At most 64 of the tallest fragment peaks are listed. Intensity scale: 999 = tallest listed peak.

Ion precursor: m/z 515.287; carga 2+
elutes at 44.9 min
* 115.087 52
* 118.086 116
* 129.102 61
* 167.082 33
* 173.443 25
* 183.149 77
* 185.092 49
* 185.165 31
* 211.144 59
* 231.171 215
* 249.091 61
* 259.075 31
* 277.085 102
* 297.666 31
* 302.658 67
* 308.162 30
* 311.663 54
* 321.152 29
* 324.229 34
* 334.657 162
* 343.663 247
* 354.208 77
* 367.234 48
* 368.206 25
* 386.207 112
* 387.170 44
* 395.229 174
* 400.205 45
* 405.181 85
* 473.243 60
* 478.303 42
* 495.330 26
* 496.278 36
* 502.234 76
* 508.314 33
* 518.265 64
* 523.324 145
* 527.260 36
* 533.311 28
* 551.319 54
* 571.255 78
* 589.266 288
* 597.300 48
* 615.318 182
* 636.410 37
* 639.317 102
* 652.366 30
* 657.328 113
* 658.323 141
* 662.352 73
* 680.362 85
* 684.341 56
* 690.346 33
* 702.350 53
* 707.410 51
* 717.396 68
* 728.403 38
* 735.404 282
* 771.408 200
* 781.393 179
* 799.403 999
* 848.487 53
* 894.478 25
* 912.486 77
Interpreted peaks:
y1	118.086
int PS-H2O	167.082
int PL-CO	183.149
int PS	185.092
int PL	211.144
y2	231.171
a2	249.091
b2-H2O	259.075
b2	277.085
int PLL	324.229
b6-H2O++	334.657
b6++	343.663
b3-H2O	387.170
int PSPL	395.229
b7++	400.205
b3	405.181
b4	502.234
int PSPLL	508.314
b5-H2O	571.255
b5	589.266
b7-CH4SO	735.404
a7	771.408
b7-H2O	781.393
b7	799.403
b8-CH4SO	848.487
b8-H2O	894.478
b8	912.486
Best hit: M[+15.9949]EKPSPLLV 0.99
Modifications: oxidation on M1 | Molecular formula: C46H80N10O14S | Matched intensity: 63%

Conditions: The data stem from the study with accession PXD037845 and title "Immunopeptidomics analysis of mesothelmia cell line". The sample is from Homo sapiens. There was no protease digestion in this experiment. Which instrument? Orbitrap Fusion.